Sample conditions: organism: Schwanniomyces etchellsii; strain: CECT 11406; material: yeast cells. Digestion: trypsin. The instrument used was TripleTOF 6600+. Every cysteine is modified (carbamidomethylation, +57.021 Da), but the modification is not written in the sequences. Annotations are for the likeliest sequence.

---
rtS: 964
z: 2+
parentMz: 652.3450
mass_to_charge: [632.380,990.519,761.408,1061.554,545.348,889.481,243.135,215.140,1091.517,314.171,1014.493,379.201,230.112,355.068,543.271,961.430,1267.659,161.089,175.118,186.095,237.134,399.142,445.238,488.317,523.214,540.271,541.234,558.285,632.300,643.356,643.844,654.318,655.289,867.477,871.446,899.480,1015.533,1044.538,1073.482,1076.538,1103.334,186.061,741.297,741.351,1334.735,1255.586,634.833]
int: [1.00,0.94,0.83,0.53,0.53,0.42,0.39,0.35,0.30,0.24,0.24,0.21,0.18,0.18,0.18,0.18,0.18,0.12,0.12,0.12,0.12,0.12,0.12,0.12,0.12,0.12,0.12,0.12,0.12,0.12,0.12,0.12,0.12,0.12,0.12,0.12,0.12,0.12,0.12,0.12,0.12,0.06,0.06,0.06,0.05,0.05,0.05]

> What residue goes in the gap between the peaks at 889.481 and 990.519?
The interval measures 101.038 and matches threonine (T), residue mass 101.048.

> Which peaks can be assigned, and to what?
| m/z | ion |
|---|---|
| 175.118 | y1 +R |
| 488.317 | y4 +SLL |
| 545.348 | y5 +G |
| 632.380 | y6 +S |
| 761.408 | y7 +E |
| 889.481 | y8 +Q |
| 445.238 | y8^2 |
| 990.519 | y9 +T |
| 1061.554 | y10 +A |
| 243.135 | b2 +EL |
| 314.171 | b3 +A |
| 543.271 | b5 +TQ |
| 871.446 | y8-H2O |
| 1044.538 | y10-NH3 |
| 654.318 | b6-H2O |
| 655.289 | b6-NH3 |
| 741.351 | b7-H2O |
| 215.140 | a2 |
| 643.844 | precursor-NH3^2 |
| 230.112 | internal-TQ |

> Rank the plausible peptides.
ELATQESGSLLR, 99%

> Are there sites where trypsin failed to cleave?
No, none.